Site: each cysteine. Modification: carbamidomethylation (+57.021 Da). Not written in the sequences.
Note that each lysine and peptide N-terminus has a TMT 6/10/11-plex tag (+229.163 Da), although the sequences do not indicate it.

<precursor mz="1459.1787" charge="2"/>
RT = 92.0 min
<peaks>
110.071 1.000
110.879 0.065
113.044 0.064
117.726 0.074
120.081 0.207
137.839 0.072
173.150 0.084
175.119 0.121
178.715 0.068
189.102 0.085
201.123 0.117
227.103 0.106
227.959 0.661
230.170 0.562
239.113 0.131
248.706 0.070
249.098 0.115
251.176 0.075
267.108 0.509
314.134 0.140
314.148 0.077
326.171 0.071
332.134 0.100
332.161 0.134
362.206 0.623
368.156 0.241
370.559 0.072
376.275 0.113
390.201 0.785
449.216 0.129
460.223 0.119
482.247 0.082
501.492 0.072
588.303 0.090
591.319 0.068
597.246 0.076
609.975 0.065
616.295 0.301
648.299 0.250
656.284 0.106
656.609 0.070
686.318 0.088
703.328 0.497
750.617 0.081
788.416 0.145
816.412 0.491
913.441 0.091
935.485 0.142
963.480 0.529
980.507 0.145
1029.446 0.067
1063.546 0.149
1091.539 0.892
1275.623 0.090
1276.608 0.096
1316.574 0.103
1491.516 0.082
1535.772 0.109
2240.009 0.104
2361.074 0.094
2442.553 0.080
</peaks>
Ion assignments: 110.071 H immonium; 120.081 F immonium; 201.123 int SL; 227.103 int PE; 230.170 intact tag; 239.113 int HE-28; 249.098 int HE-18; 267.108 int HE; 314.134 int PES; 314.148 int PSF-18; 332.161 int PSF; 362.206 a1; 368.156 int HET; 390.201 b1; 588.303 a3; 616.295 b3; 648.299 y5; 703.328 b4; 788.416 a5; 816.412 b5; 935.485 a6; 963.480 b6; 1063.546 a7; 1091.539 b7; 1275.623 b9; 1535.772 b11
Best hit: CPESLFQPSFLGMESCGIHETVY
Chance of being right: 90%
Other candidates: none in contention
PTMs: only the fixed ones; Theoretical neutral mass: 2916.3335 Da; Precursor error: +3.2 ppm; Intensity explained: 70%; Termini: one end was not made by the enzyme

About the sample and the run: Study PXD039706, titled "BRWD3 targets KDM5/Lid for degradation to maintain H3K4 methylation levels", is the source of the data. The sample material stems from Drosophila melanogaster. The enzyme used for digestion was trypsin. Instrument: Orbitrap Fusion (fragmentation by HCD).